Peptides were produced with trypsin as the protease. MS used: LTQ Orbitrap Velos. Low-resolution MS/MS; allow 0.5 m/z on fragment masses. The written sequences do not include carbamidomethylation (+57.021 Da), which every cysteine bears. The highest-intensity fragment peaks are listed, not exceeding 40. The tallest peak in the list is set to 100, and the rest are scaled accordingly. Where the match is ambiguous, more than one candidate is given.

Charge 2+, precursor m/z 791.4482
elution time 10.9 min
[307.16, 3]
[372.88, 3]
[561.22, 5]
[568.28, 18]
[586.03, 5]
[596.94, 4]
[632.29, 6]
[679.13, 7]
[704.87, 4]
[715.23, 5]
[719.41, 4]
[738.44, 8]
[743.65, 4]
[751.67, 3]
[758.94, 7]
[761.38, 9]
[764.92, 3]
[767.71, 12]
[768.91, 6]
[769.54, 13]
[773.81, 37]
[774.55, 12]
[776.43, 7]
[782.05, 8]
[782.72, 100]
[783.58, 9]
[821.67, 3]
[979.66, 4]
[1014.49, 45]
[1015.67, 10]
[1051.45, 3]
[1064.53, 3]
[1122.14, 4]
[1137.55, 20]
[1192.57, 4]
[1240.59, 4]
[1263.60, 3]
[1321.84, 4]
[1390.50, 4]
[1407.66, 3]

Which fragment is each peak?
prec-H2O++ at 782.72, y12+ at 1014.49, b5+ at 568.28, y12+ iso1 at 1015.67, b7-NH3+ at 719.41, b13+ at 1192.57, y14-NH3+ at 1240.59, b10+ at 979.66, b16+ at 1407.66, b3-H2O+ at 307.16, b14+ at 1263.60

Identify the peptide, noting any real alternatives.
KPVSRPATAAAAAAGSR 0.99

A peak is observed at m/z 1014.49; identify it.
m/z 1014.49 corresponds to y12+, i.e. the last 12 residues (PATAAAAAAGSR), charge 1+.